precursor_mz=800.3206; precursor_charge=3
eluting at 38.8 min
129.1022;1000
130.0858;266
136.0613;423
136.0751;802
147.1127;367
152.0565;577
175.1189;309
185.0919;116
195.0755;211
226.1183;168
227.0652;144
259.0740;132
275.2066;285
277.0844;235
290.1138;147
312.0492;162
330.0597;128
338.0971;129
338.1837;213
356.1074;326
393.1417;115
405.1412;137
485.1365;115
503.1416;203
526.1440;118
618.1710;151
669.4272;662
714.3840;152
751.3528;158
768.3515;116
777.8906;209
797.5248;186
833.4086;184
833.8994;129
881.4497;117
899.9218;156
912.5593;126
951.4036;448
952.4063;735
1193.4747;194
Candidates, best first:
1) [Gln->pyro-Glu]-QDEM[Oxidation]DES[Phospho]DDDLDDKPSPIKK: 99%
Modifications: cyclisation to pyroglutamate on the N-terminus, oxidation on M4 and phosphorylation on S7
Calculated mass: 2397.9407 Da
Intensity explained: 41%
Protein's organism: Mus musculus
Observed mass: 2397.940 Da
Peak annotations: 129.1022 is y(1)-H2O, 669.4272 is y(6), 147.1127 is y(1), 356.1074 is b(3), 275.2066 is y(2), 130.0858 is y(1)-NH3, 777.8906 is y(14)-H3PO4 2+, 503.1416 is b(4), 797.5248 is y(7), 899.9218 is y(16)-H3PO4 2+, 618.1710 is b(5), 227.0652 is b(2), 338.0971 is b(3)-H2O, 912.5593 is y(8), 485.1365 is b(4)-H2O

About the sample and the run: Sampled organism(s): Mus musculus. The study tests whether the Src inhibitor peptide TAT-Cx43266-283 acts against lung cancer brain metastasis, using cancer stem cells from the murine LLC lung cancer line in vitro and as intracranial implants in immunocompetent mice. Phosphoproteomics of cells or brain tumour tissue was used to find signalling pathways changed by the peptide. Recorded for this sample: extract: phosphopeptides (titanium dioxide enrichment). The proteins underwent trypsin digestion. Spectrometer: Q Exactive.